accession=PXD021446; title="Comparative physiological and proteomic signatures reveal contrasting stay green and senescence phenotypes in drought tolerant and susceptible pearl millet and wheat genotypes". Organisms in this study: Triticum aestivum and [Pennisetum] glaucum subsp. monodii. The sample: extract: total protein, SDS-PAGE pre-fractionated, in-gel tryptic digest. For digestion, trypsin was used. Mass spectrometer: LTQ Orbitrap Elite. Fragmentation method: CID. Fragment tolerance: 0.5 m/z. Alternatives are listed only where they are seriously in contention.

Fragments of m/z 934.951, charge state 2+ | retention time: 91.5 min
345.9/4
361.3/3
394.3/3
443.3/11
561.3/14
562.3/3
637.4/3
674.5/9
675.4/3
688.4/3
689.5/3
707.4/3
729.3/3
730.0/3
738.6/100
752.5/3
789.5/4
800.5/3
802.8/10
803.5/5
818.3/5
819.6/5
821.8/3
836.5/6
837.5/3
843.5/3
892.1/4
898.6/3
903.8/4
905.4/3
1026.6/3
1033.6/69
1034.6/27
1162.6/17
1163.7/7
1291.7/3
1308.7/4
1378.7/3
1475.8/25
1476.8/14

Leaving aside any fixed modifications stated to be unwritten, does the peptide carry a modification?
No modifications to list.

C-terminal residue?
R, arginine.

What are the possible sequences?
TYEPSEEPFDISLVSR, probability 0.99

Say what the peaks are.
361.3,y3
394.3,b3
561.3,y5
562.3,y5 isotope
674.5,y6
675.4,y6 isotope
689.5,b6-H2O
707.4,b6
738.6,y13²⁺
789.5,y7
802.8,y14²⁺
818.3,b7-H2O
836.5,b7
837.5,b7 isotope
905.4,a8
1033.6,y9
1034.6,y9 isotope
1162.6,y10
1163.7,y10 isotope
1291.7,y11
1308.7,b11
1378.7,y12
1475.8,y13
1476.8,y13 isotope

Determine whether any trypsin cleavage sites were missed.
The peptide contains none.

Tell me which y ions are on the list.
y3, y5, y6, y7, y9, y10, y11, y12, y13 and y14.

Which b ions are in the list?
b3, b6, b7 and b11.